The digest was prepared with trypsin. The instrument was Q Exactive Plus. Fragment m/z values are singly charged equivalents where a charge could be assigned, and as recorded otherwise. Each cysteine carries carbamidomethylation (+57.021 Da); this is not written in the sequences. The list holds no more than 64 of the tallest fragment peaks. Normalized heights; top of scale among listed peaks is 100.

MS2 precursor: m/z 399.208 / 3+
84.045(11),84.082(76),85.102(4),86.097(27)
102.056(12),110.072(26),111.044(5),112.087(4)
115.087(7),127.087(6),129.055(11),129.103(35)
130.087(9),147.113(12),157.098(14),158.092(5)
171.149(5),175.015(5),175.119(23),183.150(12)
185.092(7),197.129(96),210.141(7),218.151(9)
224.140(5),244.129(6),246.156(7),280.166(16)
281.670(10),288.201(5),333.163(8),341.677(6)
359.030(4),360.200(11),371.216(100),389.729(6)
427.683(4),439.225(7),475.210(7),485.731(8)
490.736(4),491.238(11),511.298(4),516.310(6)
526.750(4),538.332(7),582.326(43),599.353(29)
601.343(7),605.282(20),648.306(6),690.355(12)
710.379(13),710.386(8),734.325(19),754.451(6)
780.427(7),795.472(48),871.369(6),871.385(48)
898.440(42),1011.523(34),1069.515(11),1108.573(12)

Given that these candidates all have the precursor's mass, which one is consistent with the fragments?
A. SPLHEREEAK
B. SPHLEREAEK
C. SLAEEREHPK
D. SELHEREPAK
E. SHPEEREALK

A (SPLHEREEAK).

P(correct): 0.95
Identified fragments: y1 = 147.11 | y2 = 218.15 | y7 = 898.44 | y8 = 1011.52 | y9 = 1108.57 | b2 = 185.09 | y1-18 = 129.10 | y1-17 = 130.09 | b3-18 = 280.17 | a2 = 157.10 | E-18 immonium = 84.05 | K-17 immonium = 84.08 | L/I immonium = 86.10 | E immonium = 102.06 | H immonium = 110.07 | R-17 immonium = 112.09